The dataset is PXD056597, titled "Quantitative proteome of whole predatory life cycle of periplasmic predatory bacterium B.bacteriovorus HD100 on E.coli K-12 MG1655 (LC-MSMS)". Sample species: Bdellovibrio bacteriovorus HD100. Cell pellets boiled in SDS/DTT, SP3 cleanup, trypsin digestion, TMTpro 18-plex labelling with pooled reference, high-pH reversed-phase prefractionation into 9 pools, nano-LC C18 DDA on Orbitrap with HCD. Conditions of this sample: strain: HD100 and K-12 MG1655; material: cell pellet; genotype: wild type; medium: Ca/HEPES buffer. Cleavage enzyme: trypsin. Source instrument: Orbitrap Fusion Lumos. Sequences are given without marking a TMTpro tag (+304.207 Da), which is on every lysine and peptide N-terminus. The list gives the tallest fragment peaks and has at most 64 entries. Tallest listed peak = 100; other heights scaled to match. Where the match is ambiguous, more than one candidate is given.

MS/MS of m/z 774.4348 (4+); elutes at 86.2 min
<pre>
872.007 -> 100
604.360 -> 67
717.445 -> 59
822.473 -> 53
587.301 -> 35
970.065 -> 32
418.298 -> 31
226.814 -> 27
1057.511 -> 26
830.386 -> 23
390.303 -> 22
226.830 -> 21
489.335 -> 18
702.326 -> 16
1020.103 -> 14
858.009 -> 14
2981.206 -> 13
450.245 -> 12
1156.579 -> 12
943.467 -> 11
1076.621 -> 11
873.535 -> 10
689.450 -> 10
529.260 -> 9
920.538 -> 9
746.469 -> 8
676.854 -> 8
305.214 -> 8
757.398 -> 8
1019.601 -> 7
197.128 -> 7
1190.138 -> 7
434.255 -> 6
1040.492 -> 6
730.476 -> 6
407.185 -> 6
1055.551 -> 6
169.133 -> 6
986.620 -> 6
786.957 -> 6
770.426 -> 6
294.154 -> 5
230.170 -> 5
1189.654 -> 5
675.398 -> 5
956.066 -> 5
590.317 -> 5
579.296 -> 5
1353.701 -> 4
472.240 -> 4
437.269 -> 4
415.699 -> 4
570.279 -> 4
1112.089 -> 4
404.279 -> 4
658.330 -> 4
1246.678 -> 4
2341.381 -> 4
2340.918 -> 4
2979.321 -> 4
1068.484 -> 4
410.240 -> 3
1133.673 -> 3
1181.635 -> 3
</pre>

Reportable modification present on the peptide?
No, none.

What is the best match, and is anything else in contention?
EGLLGVIPFRGEAVPVVNLQDHGFAR [firm, 99%]

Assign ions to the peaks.
872.007: b14²⁺, 604.360: b3, 717.445: b4, 822.473: b13²⁺, 587.301: y5, 970.065: b16²⁺, 1057.511: y9, 830.386: y7, 702.326: y6, 1020.103: b17²⁺ iso1, 450.245: y4, 1156.579: y10, 943.467: y8, 1076.621: b18²⁺, 873.535: b6, 689.450: a4, 529.260: y9²⁺, 920.538: b15²⁺, 676.854: y12²⁺, 305.214: whole tag, 1019.601: b17²⁺, 197.128: internal-VP, 434.255: b1, 1040.492: y9-NH3, 407.185: y7-NH3²⁺, 169.133: internal-VP-CO, 986.620: b7, 786.957: b12²⁺, 294.154: y5²⁺, 472.240: y8²⁺, 415.699: y7²⁺, 570.279: y5-NH3, 658.330: internal-PFRGEA, 410.240: internal-PVVN